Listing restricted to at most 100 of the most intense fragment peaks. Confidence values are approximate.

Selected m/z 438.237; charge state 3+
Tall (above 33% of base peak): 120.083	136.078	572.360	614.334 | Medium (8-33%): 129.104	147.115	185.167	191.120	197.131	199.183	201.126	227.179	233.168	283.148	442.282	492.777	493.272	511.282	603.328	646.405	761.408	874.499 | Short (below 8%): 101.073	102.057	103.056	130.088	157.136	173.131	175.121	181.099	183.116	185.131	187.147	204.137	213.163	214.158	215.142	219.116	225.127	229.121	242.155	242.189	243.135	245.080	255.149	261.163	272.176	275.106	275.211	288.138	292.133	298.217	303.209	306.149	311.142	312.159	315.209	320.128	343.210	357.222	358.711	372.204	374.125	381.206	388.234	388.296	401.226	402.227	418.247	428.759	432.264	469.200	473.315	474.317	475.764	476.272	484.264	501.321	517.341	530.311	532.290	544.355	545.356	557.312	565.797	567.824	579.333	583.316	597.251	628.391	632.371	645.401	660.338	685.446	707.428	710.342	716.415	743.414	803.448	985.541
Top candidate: FYQLEDELKK
Certainty: near certain
Modifications: none
Calculated mass: 1311.6711 Da
Intensity explained: 39%
Backbone bonds with an ion: 9 of 9
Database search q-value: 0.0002
Protein match: histidine kinase (CKN69_08245, A0A2R7ZZ88)
Residues: 155-164
Species: Carnobacterium divergens
Order taken from the database: none
Fragment annotation: 120.083 is Imm-F; 136.078 is Imm-Y; 283.148 is a2; 129.104 is y1-H2O; 761.408 is y6; 493.272 is y8-NH3^2; 147.115 is y1; 492.777 is y8-H2O^2; 874.499 is y7; 632.371 is y5; 130.088 is y1-NH3; 102.057 is Imm-E; 101.073 is Imm-Q; 275.211 is y2; 517.341 is y4; 372.204 is y6-H2O^2; 388.296 is y3; 311.142 is b2; 583.316 is y9^2; 381.206 is y6^2; 985.541 is y8-NH3; 374.125 is int(EDE)
Apparently also in the isolation window: LFGDVAPR (2+, m/z 437.75): 175.121 is y1; 261.163 is b2; 272.176 is y2; 343.210 is y3; 442.282 is y4; 557.312 is y5; 614.334 is y6

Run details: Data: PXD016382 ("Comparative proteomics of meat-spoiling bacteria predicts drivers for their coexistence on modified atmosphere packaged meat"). Sample conditions: material: bacterial cells; medium: meat simulation medium; time: exponential growth phase. Digestion protease: trypsin. Acquisition details: instrument Q Exactive HF-X, fragmentation HCD.